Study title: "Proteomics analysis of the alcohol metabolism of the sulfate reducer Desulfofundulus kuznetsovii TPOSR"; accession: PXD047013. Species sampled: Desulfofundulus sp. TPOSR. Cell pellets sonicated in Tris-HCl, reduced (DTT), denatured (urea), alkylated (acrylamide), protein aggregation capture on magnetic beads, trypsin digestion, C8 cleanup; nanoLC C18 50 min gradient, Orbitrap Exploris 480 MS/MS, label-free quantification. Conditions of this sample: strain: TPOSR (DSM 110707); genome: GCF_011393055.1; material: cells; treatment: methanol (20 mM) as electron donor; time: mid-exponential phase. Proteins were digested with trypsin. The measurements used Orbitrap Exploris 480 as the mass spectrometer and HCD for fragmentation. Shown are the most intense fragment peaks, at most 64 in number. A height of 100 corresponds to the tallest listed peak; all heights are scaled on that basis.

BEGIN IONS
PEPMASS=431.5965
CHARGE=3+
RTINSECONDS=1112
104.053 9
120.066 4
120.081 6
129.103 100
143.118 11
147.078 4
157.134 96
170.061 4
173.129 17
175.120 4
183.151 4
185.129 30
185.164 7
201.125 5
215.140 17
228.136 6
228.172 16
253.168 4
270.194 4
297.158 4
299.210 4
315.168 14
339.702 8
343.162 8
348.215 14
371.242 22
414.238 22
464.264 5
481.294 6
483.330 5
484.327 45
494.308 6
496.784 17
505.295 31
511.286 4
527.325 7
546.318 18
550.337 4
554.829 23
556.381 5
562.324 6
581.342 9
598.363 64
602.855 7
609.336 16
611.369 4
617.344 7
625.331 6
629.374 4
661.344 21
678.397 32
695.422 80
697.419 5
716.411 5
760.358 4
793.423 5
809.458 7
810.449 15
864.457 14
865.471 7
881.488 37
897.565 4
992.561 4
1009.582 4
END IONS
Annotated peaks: 215.140 y2 +PV, 371.242 y3 +R, 484.327 y4 +L, 348.215 y6++ +PN, 810.449 y7 +D, 881.488 y8 +A, 1009.582 y9 +K, 505.295 y9++, 554.829 y10++ +V, 611.369 y11++ +L, 185.129 b2 +AL, 483.330 b5 +VKA, 598.363 b6 +D, 809.458 b8 +PN, 581.342 y5-NH3, 678.397 y6-NH3, 339.702 y6-NH3++, 793.423 y7-NH3, 864.457 y8-NH3, 992.561 y9-NH3, 496.784 y9-NH3++, 546.318 y10-NH3++, 602.855 y11-NH3++, 157.134 a2, 228.136 int NL, 228.172 int VK, 270.194 int LR, 299.210 int VKA, 315.168 int KAD, 414.238 int VKAD, 481.294 int PNLR
Possible sequences:
- ALVKADPNLRPV (99%)
Modified residues: none; Elemental formula: C58H101N17O16; Monoisotopic mass: 1291.7612 Da; Precursor mass error: +5.0 ppm; Neutral mass: 1291.768 Da